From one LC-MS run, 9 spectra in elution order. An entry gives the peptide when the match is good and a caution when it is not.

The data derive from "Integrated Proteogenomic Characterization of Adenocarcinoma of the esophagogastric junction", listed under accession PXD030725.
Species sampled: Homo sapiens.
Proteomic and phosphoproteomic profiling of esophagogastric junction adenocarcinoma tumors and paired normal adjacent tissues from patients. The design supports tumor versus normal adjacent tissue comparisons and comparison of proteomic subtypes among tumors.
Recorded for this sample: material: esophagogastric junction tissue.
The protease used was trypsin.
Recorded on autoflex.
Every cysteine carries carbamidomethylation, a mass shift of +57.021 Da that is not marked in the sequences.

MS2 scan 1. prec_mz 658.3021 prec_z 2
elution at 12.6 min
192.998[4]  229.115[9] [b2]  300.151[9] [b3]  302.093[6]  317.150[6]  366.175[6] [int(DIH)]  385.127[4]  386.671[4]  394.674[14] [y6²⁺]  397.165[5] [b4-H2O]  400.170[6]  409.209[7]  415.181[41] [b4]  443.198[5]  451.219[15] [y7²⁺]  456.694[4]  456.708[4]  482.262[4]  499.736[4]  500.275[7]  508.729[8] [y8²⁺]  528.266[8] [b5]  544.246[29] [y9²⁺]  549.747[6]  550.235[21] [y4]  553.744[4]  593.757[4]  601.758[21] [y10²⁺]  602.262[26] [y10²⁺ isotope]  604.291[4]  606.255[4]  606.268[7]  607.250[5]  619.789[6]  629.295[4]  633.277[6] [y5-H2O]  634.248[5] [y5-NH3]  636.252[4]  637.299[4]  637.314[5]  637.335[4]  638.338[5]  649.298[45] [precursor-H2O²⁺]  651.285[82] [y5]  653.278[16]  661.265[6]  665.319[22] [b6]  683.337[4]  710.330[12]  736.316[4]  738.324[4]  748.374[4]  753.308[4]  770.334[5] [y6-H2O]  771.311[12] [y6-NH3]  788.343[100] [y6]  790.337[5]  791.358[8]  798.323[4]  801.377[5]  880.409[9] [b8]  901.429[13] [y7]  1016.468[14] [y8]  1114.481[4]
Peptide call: LDADIHTNTCR
Probability correct: 99%
Cleavages seen: 8 of 10
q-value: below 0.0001
Protein: Selenocysteine-specific elongation factor (EEFSEC, P57772)
Residues: 433-443
Precursor neutral mass: 1314.590 Da

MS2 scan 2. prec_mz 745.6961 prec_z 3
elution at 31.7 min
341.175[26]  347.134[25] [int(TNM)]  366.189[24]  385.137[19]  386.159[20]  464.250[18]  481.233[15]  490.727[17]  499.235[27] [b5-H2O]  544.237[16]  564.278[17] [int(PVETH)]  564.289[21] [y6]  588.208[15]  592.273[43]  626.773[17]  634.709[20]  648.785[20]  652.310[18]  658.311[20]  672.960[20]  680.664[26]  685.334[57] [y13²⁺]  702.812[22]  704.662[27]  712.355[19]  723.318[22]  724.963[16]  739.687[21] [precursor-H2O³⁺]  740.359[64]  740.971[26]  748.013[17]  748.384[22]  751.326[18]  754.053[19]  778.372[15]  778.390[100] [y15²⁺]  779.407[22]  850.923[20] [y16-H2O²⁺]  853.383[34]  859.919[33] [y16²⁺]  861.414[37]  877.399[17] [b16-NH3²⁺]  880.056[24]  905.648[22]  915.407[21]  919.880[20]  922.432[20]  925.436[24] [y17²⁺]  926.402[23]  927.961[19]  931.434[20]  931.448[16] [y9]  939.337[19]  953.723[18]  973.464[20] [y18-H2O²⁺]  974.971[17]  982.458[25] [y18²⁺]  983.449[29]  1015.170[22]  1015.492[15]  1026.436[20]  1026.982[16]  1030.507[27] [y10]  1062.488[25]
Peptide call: LGTNMYSVNQPVETHVSGSSK
Probability correct: 90%
Cleavages seen: 8 of 20
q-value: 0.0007
Protein: Protein OSCP1 (OSCP1, Q8WVF1)
Residues: 256-276
Precursor neutral mass: 2234.066 Da

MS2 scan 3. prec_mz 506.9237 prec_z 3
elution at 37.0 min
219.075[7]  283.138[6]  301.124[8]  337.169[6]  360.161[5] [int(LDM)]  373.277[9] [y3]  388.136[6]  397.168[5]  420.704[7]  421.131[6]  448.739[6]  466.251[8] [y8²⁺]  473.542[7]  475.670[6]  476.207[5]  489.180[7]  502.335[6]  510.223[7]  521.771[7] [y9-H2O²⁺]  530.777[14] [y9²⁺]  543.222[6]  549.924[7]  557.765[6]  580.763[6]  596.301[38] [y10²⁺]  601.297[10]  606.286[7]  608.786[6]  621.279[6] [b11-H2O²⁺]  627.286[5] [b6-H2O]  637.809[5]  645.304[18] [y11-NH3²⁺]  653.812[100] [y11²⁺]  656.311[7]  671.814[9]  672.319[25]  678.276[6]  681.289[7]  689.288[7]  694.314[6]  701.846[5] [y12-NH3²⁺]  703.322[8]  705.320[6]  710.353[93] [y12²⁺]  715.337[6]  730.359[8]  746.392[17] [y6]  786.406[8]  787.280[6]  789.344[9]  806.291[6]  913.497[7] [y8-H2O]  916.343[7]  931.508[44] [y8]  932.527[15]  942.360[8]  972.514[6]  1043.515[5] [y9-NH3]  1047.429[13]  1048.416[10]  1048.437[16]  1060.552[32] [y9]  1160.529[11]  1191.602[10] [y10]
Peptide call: VLDMEGKDEELIK
Probability correct: 99%
Cleavages seen: 7 of 12
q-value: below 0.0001
Protein: Filamin A-interacting protein 1-like (FILIP1L, Q4L180)
Residues: 379-391
Precursor neutral mass: 1517.749 Da

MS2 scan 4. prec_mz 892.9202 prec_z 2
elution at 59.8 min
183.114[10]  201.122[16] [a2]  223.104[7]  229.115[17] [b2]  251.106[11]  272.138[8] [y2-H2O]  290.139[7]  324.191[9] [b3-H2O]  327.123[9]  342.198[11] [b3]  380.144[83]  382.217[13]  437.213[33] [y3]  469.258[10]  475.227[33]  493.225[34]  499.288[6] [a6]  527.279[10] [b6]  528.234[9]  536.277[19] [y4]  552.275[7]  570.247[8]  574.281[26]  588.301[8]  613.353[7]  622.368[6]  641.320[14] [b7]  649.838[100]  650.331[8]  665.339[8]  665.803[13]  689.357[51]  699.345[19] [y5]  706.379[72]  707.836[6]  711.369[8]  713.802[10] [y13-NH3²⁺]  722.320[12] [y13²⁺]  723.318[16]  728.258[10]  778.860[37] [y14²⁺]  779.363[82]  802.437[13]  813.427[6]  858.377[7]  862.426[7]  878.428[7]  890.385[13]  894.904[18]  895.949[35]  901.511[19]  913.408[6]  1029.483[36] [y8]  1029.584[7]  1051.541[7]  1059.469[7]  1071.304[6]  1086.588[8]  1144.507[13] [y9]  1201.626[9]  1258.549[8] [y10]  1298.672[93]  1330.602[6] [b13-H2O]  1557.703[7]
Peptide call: EVLGGANDGCLYVFDR
Probability correct: 99%
Cleavages seen: 8 of 15
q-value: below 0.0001
Protein: DDB1- and CUL4-associated factor 11 (DCAF11, Q8TEB1)
Residues: 279-294
Precursor neutral mass: 1783.826 Da

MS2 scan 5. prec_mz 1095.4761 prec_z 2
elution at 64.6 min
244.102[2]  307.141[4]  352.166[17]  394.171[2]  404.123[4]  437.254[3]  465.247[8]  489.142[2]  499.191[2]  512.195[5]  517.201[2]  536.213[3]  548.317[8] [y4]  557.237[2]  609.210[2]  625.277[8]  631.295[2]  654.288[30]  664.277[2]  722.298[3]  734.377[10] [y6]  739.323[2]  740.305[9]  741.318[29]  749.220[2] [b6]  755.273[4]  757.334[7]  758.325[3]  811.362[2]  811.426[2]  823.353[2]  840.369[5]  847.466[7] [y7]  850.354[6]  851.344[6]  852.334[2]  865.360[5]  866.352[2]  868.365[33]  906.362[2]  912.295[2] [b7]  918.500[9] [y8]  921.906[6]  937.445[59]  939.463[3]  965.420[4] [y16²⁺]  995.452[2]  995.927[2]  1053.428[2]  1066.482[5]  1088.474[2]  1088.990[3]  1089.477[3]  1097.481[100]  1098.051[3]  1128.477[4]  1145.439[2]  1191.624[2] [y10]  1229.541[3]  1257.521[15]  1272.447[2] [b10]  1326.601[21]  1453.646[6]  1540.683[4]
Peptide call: EMDDEEYSCIALGEPLYR
Probability correct: 90%
Cleavages seen: 8 of 17
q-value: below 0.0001
Protein: PRKCA-binding protein (PICK1, Q9NRD5)
Residues: 269-286
Precursor neutral mass: 2188.938 Da

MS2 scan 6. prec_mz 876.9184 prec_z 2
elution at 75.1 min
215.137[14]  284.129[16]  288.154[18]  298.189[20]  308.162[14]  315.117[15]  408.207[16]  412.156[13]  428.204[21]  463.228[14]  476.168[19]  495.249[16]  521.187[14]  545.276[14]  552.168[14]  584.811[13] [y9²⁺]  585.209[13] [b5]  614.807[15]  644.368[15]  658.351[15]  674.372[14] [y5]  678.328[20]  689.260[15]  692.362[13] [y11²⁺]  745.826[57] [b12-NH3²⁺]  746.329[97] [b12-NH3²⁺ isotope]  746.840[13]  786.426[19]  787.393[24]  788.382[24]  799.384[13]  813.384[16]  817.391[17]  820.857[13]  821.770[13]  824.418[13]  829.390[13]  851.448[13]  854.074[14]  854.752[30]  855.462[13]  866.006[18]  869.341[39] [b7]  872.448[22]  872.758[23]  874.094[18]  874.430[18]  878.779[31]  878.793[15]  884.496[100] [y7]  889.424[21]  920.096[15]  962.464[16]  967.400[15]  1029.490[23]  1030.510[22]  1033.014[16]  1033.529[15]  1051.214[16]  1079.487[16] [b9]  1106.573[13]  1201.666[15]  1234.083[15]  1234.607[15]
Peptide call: [Gln->pyro-Glu]-QEESQFHPLEWLAR
Probability correct: 90%
Cleavages seen: 4 of 13
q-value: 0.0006
Protein: E3 ubiquitin-protein ligase RNF213 (RNF213, Q63HN8)
Residues: 3593-3606
Precursor neutral mass: 1751.822 Da

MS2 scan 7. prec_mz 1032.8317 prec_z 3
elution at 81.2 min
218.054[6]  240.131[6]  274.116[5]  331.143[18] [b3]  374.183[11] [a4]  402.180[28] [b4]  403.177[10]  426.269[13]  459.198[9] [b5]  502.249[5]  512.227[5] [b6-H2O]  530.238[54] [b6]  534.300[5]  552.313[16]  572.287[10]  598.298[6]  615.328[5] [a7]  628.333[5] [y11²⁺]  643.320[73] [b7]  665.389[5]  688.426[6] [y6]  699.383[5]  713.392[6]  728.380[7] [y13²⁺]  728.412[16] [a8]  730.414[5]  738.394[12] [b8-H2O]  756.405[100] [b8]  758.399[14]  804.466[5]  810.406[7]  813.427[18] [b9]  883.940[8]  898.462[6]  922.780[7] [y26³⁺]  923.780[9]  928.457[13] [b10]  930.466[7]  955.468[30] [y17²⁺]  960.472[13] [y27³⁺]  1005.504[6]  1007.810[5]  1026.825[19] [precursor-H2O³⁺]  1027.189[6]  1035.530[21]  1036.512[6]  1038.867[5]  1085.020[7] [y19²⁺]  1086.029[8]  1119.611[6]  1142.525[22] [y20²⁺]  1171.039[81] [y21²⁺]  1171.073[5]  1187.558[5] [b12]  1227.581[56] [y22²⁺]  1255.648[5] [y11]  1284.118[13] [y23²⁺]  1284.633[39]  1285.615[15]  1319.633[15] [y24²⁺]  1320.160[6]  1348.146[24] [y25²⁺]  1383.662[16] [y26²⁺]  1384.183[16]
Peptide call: GCLAGALLGDCVGSFYEAHDTVDLTSVLR
Probability correct: 90%
Cleavages seen: 13 of 28
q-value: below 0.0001
Protein: ADP-ribosylhydrolase ARH3 (ADPRS, Q9NX46)
Residues: 25-53
Precursor neutral mass: 3095.473 Da

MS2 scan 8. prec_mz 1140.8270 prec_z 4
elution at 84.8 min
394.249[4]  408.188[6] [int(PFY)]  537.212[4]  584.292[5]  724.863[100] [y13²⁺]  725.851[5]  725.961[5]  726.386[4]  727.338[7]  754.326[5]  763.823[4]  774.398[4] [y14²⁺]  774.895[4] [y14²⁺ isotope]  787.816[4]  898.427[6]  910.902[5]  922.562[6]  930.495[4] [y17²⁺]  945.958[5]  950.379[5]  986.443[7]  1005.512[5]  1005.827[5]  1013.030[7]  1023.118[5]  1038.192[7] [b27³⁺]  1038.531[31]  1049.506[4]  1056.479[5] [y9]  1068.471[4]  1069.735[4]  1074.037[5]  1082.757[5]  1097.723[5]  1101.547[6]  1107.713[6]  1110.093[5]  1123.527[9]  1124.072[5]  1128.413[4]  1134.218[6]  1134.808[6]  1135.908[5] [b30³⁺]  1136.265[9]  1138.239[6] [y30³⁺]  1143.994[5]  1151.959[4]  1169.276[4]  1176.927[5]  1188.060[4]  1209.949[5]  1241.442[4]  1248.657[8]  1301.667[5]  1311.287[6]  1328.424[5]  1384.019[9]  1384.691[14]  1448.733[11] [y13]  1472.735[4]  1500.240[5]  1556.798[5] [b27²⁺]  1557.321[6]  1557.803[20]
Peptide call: IDALSCLYVILCNHSPQVFHPHVQALVPPVVACVGDPFYK
Probability correct: 60%
Precursor neutral mass: 4559.279 Da

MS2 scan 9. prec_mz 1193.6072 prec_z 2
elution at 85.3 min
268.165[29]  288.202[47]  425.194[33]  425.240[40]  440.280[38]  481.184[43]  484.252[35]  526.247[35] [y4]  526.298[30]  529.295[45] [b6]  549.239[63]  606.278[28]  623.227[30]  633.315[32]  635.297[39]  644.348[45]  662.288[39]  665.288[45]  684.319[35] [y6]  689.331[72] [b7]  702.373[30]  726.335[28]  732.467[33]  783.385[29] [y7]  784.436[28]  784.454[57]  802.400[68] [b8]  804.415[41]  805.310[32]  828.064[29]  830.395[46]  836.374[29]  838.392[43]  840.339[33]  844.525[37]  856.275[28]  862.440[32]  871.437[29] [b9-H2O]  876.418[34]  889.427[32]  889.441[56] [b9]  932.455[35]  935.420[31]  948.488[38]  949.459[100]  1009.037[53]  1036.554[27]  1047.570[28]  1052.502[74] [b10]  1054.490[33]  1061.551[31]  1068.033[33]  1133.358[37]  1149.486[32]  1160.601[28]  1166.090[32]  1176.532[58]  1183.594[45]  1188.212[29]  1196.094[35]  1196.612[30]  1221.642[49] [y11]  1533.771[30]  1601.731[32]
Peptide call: ASSAVLCLSYLPDILVTGTYDK
Probability correct: 90%
Cleavages seen: 9 of 21
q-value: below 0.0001
Protein: F-box/WD repeat-containing protein 9 (FBXW9, Q5XUX1)
Residues: 265-286
Precursor neutral mass: 2385.200 Da